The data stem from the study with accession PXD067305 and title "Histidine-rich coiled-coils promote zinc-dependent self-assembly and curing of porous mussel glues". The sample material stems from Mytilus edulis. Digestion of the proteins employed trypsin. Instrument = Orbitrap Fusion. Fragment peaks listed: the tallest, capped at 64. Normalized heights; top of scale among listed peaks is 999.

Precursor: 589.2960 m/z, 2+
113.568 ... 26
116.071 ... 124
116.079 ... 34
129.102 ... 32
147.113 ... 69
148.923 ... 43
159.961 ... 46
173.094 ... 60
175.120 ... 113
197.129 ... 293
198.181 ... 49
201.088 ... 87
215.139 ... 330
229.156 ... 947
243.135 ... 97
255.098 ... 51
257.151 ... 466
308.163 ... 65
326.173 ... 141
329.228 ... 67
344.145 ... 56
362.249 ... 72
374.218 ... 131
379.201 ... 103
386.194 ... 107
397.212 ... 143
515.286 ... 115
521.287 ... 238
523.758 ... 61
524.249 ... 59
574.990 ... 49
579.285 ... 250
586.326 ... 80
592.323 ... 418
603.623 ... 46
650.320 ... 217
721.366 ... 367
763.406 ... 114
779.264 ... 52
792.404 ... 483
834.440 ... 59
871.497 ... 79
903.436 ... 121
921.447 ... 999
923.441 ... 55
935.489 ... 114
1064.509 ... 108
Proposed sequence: LE(+14.02)EAEAFAQR
Certainty: strong
Close rivals: -
Modified residues: methylation on E2
Formula: C51H80N14O18
Monoisotopic mass: 1176.5775 Da
Source protein: Paramyosin (MEDL_24660, A0A8S3RM96)
Protein positions: 724-733
Precursor neutral mass: 1176.577 Da
Stretches of unproven order: A8-Q9
Matched peaks: 173.094 internal EA-CO, 175.120 y1, 201.088 internal EA, 229.156 a2, 257.151 b2, 344.145 internal E(+14.02)EA, 374.218 y3, 386.194 b3, 521.287 y4, 524.249 y9-NH3++, 592.323 y5, 721.366 y6, 792.404 y7, 903.436 y8-H2O, 921.447 y8, 1064.509 y9